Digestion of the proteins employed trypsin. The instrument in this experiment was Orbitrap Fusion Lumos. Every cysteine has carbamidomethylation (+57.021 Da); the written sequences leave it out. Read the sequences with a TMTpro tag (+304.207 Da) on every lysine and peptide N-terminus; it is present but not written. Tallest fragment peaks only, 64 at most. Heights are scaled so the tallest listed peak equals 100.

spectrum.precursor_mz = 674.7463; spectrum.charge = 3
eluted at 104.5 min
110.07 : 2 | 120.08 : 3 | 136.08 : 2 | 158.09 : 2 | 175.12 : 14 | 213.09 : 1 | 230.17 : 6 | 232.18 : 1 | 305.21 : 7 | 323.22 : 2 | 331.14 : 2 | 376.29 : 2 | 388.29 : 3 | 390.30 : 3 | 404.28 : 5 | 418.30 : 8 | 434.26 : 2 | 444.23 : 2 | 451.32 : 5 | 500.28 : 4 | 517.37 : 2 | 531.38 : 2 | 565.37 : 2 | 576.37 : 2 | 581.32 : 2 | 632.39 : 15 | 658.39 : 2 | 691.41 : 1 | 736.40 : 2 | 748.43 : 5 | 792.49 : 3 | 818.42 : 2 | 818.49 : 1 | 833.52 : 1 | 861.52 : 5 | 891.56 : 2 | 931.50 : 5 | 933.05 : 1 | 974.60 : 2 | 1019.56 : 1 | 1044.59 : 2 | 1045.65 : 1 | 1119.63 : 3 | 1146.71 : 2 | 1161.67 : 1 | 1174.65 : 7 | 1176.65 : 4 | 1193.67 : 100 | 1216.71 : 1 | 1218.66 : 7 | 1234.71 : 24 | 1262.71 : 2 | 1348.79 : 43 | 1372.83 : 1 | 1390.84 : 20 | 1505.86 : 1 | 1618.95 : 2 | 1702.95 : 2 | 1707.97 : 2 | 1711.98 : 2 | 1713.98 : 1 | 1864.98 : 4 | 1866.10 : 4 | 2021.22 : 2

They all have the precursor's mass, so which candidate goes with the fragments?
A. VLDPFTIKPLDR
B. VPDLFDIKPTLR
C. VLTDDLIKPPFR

Candidate A: VLDPFTIKPLDR. How many b and y ions does each candidate match? 9 for A, 4 for B and 5 for C.

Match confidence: 99%
Identified fragments: Imm-F 120.08, y1-NH3 158.09, y1 175.12, whole tag 305.21, a1 376.29, b1 404.28, y4 500.28, b2 517.37, b3 632.39, internal-PFTIK 891.56, y7 1146.71, y9-H2O 1372.83, y9 1390.84, y10 1505.86, y11 1618.95